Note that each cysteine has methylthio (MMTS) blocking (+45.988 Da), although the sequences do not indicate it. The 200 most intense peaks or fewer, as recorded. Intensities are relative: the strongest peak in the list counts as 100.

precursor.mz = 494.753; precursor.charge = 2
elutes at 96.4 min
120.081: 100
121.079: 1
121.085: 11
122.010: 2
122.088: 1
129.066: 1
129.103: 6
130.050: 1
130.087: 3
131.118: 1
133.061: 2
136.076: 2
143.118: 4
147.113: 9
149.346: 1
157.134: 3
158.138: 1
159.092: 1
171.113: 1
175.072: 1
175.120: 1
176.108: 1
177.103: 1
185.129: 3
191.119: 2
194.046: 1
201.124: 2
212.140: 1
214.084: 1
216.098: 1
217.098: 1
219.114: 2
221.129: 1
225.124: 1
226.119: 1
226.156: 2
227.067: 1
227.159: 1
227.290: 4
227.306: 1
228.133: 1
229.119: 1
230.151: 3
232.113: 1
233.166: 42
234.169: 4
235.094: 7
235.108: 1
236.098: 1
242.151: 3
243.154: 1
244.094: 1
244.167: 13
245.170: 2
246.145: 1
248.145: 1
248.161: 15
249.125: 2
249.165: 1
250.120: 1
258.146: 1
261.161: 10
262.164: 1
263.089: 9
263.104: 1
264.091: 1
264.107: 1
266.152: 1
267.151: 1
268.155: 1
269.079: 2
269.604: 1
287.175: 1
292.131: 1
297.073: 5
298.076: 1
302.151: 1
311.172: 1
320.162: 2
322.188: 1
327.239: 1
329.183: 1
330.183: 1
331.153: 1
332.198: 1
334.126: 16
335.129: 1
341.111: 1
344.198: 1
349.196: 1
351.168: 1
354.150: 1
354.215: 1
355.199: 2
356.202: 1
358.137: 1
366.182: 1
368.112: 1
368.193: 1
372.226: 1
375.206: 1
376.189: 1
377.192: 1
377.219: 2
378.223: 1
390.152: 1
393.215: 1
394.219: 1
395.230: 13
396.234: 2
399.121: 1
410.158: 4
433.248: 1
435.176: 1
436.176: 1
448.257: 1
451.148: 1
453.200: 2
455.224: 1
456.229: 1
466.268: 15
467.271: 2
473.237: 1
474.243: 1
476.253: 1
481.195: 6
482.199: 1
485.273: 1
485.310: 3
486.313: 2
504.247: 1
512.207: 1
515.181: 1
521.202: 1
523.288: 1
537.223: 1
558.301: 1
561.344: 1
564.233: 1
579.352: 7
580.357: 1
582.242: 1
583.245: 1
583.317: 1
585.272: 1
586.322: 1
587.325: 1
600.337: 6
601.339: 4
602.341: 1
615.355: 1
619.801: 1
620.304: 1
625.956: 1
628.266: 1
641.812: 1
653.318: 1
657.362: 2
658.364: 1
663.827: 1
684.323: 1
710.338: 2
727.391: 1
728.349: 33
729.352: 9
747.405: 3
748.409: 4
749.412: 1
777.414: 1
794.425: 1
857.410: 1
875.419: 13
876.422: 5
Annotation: 147.113 y1, 248.161 y2, 395.230 y3, 466.268 y4, 579.352 y5, 728.349 y6, 875.419 y7, 261.161 b2, 410.158 b3, 129.103 y1-H2O, 130.087 y1-NH3, 230.151 y2-H2O, 377.219 y3-H2O, 448.257 y4-H2O, 225.124 y4-NH3++, 561.344 y5-H2O, 710.338 y6-H2O, 857.410 y7-H2O, 233.166 a2, 157.134 internal-IA-CO, 185.129 internal-IA, 191.119 internal-AF-CO, 219.114 internal-AF, 221.129 internal-FT-CO, 235.094 internal-CI-CO, 249.125 internal-FT, 263.089 internal-CI, 269.079 internal-FC-CO, 297.073 internal-FC, 302.151 internal-AFT-H2O, 320.162 internal-AFT, 332.198 internal-IAF, 334.126 internal-CIA, 433.248 internal-IAFT, 481.195 internal-FCIA, 120.081 imm F, 121.085 imm F iso1, 122.088 imm F iso2, 158.138 internal-IA-CO iso1, 234.169 a2 iso1, 236.098 internal-CI-CO iso1, 249.165 y2 iso1, 262.164 b2 iso1, 264.091 internal-CI iso1, 298.076 internal-FC iso1, 335.129 internal-CIA iso1, 378.223 y3-H2O iso1, 396.234 y3 iso1, 467.271 y4 iso1, 482.199 internal-FCIA iso1, 580.357 y5 iso1, 729.352 y6 iso1, 876.422 y7 iso1
Call: LFCIAFTK
Reliability: confident
Also possible: nothing close
Molecular formula: C47H73N9O10S2
Intensity explained: 74%
Bond coverage: 7 of 7
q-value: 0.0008
Protein: Small ribosomal subunit protein eS1z (RPS3AA, Q9CAV0)
Position in protein: 137-144
Measured neutral mass: 987.491 Da

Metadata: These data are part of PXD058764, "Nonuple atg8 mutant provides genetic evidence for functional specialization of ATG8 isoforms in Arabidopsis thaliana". The sample was prepared from Arabidopsis thaliana. Conditions of this sample: strain: Col-0; material: seedlings, 7-day-old; extract: streptavidin pull-down of biotinylated proteins, on-bead trypsin digest. Proteins were subjected to digestion with trypsin. How were the spectra acquired? On Orbitrap Exploris 480, using HCD.